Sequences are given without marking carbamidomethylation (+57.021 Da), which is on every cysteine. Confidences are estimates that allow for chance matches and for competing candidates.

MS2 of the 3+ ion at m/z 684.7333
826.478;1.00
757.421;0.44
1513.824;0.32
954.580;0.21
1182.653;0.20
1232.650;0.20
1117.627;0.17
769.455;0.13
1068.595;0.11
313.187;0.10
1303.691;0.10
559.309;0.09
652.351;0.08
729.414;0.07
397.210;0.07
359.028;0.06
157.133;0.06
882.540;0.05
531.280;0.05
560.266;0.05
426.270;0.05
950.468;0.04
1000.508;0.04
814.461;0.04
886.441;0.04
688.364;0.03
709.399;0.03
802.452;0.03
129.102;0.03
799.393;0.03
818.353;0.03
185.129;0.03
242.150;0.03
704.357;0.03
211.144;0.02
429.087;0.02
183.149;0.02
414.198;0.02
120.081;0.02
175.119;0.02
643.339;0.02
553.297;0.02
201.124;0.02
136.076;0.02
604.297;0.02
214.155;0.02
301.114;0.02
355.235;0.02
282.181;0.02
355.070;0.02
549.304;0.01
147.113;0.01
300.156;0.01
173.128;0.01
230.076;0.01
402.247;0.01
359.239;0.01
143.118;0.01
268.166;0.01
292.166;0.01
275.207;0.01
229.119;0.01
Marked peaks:
y1: 175.119
y3: 359.239
y5: 559.309
y7: 729.414
y8: 826.478
y9: 954.580
y10: 1117.627
y11: 1232.650
y12: 1303.691
y12(2+): 652.351
y14: 1513.824
y14(2+): 757.421
b2: 185.129
b3: 313.187
b4: 426.270
y12-H2O(2+): 643.339
a2: 157.133
int. IP-CO: 183.149
int. IP: 211.144
int. IQ-CO: 214.155
int. IQ: 242.150
int. PAV: 268.166
int. PLA: 282.181
int. YK: 292.166
int. LAD: 300.156
int. IQL: 355.235
int. PLAD: 397.210
int. PLADY: 560.266
int. PLADYK: 688.364
immonium Y: 136.076
Proposed sequence: AIQLIPLADYKPAVAEALR - confident, 99%
Precursor error: +0.1 ppm | Intensity explained: 73% | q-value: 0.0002

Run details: The analysed material came from Polytomella sp. SAG 198.80. Experimental condition: strain: SAG 198.80; material: cells; medium: HBP medium with butyrate (1 gC/L); time: exponential growth phase. The proteins had been digested by trypsin. What were the spectra measured on? Q Exactive HF.